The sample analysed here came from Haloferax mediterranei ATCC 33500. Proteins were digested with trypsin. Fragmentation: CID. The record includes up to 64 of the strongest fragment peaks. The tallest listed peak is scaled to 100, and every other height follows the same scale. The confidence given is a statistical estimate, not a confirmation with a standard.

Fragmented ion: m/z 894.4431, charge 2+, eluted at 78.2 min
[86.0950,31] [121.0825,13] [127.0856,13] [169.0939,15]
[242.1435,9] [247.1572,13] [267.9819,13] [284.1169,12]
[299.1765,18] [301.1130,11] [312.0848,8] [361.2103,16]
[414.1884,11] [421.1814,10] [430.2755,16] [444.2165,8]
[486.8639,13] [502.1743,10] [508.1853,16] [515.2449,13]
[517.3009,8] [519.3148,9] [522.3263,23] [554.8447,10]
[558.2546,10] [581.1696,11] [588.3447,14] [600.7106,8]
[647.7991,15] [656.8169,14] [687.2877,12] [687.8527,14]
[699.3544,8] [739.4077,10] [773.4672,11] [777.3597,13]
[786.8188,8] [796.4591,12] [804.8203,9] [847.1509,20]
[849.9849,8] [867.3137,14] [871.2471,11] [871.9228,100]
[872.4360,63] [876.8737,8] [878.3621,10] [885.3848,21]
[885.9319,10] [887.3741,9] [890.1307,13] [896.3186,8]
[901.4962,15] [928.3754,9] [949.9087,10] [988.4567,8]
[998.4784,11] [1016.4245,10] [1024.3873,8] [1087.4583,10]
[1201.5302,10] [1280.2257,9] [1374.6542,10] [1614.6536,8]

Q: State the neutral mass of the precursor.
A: 1786.872 Da, which is the difference m/z − 1.00728 multiplied by 2.

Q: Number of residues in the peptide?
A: The peptide is 19 residues long.

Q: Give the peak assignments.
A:
| m/z | ion |
|---|---|
| 430.2755 | y4 |
| 517.3009 | y5 |
| 588.3447 | y6 |
| 901.4962 | y9 |
| 687.8527 | y14 2+ |
| 515.2449 | b6 |
| 687.2877 | b8 |
| 887.3741 | b10 |
| 1016.4245 | b11 |
| 1087.4583 | b12 |
| 885.9319 | parent-NH3 2+ |
| 86.0950 | Imm-L/I |

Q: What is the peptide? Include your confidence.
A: {"IGDGATGDEAEAIASALAR": 0.99}

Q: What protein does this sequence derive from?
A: Acyl-CoA carboxylase subunit beta (HFX_1513, I3R4R0), residues 5 to 23.

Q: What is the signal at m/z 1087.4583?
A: The ion observed at m/z 1087.4583 is b12. It represents the first 12 residues (IGDGATGDEAEA), charge 1+.

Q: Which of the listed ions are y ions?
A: y4, y5, y6, y9 and y14.